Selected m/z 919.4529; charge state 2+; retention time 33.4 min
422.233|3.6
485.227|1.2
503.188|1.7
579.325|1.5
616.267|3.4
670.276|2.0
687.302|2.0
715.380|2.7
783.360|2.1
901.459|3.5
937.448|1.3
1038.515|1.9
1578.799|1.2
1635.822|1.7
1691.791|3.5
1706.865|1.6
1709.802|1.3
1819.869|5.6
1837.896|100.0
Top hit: MAGNELAIHWHGVFQK
Reliability: almost certain
PTMs: none; Monoisotopic mass: 1836.9094 Da; Matched intensity: 93%; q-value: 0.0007; Protein: Laccase BP76 (A0A0S3AND7); Residues: 130-145; Measured neutral mass: 1836.891 Da; Order taken from the database: N4-E5, H11-V13, F14-Q15
Annotated peaks:
422.233|3.6 (y3)
485.227|1.2 (?)
503.188|1.7 (b5)
579.325|1.5 (?)
616.267|3.4 (b6)
670.276|2.0 (b7-NH3)
687.302|2.0 (b7)
715.380|2.7 (y6)
783.360|2.1 (b8-NH3)
901.459|3.5 (y7)
937.448|1.3 (b9)
1038.515|1.9 (y8)
1578.799|1.2 (y13)
1635.822|1.7 (y14)
1691.791|3.5 (b15)
1706.865|1.6 (y15)
1709.802|1.3 (?)
1819.869|5.6 (?)
1837.896|100.0 (p)

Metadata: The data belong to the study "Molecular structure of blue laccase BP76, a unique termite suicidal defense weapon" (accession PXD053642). Species: Neocapritermes taracua. The sample: material: purified blue laccase BP76 protein; extract: LysC and trypsin digest. Digestion of the proteins employed trypsin. Acquisition instrument: timsTOF SCP.